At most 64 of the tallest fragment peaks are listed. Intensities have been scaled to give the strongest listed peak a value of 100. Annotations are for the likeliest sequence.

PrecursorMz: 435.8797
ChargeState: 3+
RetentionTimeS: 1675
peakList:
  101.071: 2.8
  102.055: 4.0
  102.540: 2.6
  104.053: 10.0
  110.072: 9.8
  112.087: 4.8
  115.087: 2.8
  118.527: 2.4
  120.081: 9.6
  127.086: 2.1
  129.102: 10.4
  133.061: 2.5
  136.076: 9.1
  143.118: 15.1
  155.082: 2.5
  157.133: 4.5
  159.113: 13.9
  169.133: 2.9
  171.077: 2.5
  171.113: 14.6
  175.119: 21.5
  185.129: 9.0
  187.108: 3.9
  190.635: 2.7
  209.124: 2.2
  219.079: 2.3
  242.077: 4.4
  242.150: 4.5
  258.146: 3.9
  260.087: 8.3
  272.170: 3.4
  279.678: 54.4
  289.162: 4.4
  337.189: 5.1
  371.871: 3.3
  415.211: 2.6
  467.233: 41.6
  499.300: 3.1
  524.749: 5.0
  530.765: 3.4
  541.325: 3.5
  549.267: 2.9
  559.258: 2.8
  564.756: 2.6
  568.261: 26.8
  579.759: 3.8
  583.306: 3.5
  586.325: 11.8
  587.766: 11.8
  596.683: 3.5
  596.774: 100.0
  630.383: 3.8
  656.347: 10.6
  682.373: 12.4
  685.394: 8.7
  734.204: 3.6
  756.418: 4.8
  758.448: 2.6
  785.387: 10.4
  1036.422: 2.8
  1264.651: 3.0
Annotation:
m/z 175.12: y1 +R
m/z 289.16: y2 +N
m/z 279.68: y4²⁺ +LR
m/z 337.19: y5²⁺ +D
m/z 568.26: y9²⁺
m/z 596.77: y10²⁺ +G
m/z 171.11: b2 +LG
m/z 242.15: b3 +A
m/z 541.33: y4-NH3
m/z 656.35: y5-NH3
m/z 785.39: y6-NH3
m/z 559.26: y9-H2O²⁺
m/z 587.77: y10-H2O²⁺
m/z 143.12: a2
m/z 102.06: immonium E
m/z 104.05: immonium M
m/z 112.09: immonium R-NH3
First choice: LGADM(+15.99)EDLRNR
Confidence in the match: very high, 99%
Mods: oxidation on M5
Formula: C51H88N18O20S
Theoretical neutral mass: 1304.6143 Da
Mass error: +2.3 ppm
Explained intensity: 55%
Cleavages seen: 7 of 10
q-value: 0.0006
Protein: Apolipoprotein E (Apoe, P08226)
Protein positions: 114-124
Residues whose order the peaks leave open: D4-E6, L8-R9

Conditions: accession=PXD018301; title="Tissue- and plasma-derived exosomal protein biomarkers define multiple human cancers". Species listed for the study: Homo sapiens and Mus musculus. Recorded for this sample: strain: AsPC-1 (pancreatic cancer cell line); material: exosomes from cell culture supernatant; extract: sequential ultracentrifugation, tryptic digest. The protease used was trypsin. The fragmentation method was HCD.